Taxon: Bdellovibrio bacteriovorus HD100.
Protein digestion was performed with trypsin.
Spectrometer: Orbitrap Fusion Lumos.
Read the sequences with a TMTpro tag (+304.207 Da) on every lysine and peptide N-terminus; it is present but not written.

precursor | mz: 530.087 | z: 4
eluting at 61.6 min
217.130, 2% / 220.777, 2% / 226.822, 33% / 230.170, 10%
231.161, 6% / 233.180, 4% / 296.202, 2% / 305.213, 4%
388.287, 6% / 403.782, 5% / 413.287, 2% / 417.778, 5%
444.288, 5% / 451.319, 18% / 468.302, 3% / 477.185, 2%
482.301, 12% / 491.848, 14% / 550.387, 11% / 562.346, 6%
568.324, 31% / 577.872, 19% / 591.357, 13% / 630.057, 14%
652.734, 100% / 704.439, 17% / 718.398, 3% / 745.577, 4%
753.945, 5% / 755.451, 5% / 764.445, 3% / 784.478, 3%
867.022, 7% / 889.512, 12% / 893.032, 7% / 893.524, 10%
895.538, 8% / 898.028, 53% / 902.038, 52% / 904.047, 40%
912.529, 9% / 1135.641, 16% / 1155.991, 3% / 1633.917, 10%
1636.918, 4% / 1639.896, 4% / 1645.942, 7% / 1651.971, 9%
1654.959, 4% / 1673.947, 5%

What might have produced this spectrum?
RFLLEGDKVK (confidence 99%)

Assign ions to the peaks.
b1++ = 231.161, tag ion = 305.213, b4++ = 417.778, y1+ = 451.319, b5++ = 482.301, y3++ = 491.848, y2+ = 550.387, b7++ = 568.324, y5++ = 577.872, b2-NH3+ = 591.357, b3-NH3+ = 704.439, b8++ = 784.478, b7+ = 1135.641

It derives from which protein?
Translation initiation factor IF-3 (infC, Q6MMK9), residues 84 to 93.